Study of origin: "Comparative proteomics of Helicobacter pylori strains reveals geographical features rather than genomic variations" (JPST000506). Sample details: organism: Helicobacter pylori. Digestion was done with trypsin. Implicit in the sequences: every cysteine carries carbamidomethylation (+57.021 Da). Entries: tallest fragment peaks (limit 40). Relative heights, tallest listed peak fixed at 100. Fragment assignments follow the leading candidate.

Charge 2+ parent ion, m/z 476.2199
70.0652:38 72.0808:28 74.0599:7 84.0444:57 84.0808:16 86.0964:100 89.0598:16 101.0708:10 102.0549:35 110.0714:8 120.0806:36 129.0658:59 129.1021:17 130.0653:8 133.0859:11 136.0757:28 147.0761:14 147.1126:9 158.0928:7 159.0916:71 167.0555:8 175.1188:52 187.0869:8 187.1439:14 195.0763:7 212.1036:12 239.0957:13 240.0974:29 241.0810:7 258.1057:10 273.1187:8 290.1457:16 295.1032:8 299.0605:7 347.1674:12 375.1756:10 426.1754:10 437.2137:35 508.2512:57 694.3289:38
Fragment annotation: 84.0444 -> immonium E-H2O, 101.0708 -> immonium Q, 102.0549 -> a1, 120.0806 -> immonium F, 158.0928 -> y1-NH3, 159.0916 -> immonium W, 175.1188 -> y1, 240.0974 -> b2-H2O, 241.0810 -> b2-NH3, 258.1057 -> b2, 273.1187 -> y2-NH3, 290.1457 -> y2, 426.1754 -> b3-H2O, 437.2137 -> y3, 508.2512 -> y4, 694.3289 -> y5
Best candidate: EQWAFDR
Match confidence: high
Lower-ranked matches: nothing close
Modifications: none | Formula: C43H58N12O13 | Monoisotopic mass: 950.4246 Da | Precursor error: +0.6 ppm | Explained intensity: 51% | Bonds covered: 5 of 6 | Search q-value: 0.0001 | Order not shown by the fragments: E1-Q2